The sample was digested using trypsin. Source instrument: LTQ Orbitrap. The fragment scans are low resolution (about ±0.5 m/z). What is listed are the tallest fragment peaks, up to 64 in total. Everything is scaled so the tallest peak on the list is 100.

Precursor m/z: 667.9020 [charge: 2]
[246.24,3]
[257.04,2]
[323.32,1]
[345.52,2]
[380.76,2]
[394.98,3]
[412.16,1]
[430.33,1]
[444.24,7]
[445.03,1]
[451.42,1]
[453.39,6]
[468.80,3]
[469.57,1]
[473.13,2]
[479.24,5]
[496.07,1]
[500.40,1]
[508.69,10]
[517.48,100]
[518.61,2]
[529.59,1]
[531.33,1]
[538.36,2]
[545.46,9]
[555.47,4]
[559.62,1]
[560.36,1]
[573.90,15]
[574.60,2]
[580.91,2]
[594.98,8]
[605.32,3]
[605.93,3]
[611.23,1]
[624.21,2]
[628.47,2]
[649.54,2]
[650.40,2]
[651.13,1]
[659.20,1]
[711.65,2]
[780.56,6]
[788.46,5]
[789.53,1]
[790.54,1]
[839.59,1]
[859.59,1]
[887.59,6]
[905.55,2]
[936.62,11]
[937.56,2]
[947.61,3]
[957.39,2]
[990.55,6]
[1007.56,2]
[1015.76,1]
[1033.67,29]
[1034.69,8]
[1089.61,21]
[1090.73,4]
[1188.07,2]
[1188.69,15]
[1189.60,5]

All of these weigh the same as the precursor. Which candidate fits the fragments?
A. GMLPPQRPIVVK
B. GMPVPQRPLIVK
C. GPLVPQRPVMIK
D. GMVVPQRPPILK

Choice A (GMLPPQRPIVVK).

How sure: 99%
Annotation: 246.24 -> y2; 555.47 -> y5; 936.62 -> y8; 468.80 -> y8 2+; 1033.67 -> y9; 517.48 -> y9 2+; 573.90 -> y10 2+; 624.21 -> b6; 780.56 -> b7; 990.55 -> b9; 1089.61 -> b10; 545.46 -> b10 2+; 1188.69 -> b11; 594.98 -> b11 2+; 479.24 -> b5-NH3; 937.56 -> y8 M+1; 1034.69 -> y9 M+1; 1090.73 -> b10 M+1; 1189.60 -> b11 M+1